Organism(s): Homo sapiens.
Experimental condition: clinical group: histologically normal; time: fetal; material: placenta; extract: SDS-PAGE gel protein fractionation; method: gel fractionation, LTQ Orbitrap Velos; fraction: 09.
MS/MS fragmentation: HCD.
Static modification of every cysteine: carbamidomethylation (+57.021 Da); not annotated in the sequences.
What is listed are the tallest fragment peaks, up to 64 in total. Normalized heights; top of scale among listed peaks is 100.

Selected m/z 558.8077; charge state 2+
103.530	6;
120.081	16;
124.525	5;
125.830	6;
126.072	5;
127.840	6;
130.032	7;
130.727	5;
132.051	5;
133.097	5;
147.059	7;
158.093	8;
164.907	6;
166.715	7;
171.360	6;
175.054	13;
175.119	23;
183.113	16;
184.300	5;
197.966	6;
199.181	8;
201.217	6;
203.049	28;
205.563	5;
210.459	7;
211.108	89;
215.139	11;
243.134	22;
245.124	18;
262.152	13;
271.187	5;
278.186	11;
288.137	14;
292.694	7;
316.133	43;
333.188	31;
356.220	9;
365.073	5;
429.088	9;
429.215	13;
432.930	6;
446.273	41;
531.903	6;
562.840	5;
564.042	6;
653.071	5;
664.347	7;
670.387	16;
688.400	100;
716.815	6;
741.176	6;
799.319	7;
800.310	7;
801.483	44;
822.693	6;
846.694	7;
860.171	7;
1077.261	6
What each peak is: y1-NH3 (158.093) | a1 (175.054) | y1 (175.119) | b1 (203.049) | internal IE-CO (215.139) | internal IE (243.134) | y2-NH3 (245.124) | y2 (262.152) | a2 (288.137) | b2 (316.133) | y3 (333.188) | internal LIE (356.220) | b3 (429.215) | y4 (446.273) | y6-H2O (670.387) | y6 (688.400) | y7 (801.483)
Candidate sequences:
* [Acetyl]-CLIEILASR (0.99)
Elemental formula: C48H85N13O15S
Error: -0.0 ppm
Intensity explained: 55%
Bonds covered: 7 of 8
Residues the ladder does not order: E4-I5